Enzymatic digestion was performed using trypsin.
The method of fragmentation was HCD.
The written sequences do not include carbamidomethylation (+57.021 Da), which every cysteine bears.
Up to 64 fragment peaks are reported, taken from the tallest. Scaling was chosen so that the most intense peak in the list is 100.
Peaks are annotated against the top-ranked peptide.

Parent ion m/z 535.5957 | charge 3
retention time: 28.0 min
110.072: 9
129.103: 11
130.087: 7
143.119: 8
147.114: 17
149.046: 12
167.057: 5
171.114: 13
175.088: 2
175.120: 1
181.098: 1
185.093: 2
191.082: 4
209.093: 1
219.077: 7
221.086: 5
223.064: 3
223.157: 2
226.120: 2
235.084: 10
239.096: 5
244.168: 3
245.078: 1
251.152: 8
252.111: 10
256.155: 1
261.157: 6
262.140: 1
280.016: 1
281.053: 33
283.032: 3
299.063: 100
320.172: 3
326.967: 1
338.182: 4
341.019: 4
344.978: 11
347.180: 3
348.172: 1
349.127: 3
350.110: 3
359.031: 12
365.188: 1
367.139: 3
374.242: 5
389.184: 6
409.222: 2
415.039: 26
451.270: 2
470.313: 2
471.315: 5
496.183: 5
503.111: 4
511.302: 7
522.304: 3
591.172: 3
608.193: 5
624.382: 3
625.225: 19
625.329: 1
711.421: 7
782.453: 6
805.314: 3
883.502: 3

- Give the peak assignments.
  147.114: y1, 261.157: y2, 374.242: y3, 511.302: y4, 256.155: y4²⁺, 624.382: y5, 711.421: y6, 782.453: y7, 883.502: y8, 252.111: b2, 367.139: b3, 496.183: b4, 625.225: b5, 129.103: y1-H2O, 130.087: y1-NH3, 235.084: b2-NH3, 349.127: b3-H2O, 350.110: b3-NH3, 608.193: b5-NH3, 805.314: b7-H2O, 320.172: internal SIH-H2O, 338.182: internal SIH, 409.222: internal ASIH, 451.270: internal SIHL, 110.072: immonium H

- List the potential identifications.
  1) NHDEEPTASIHLNK: 99%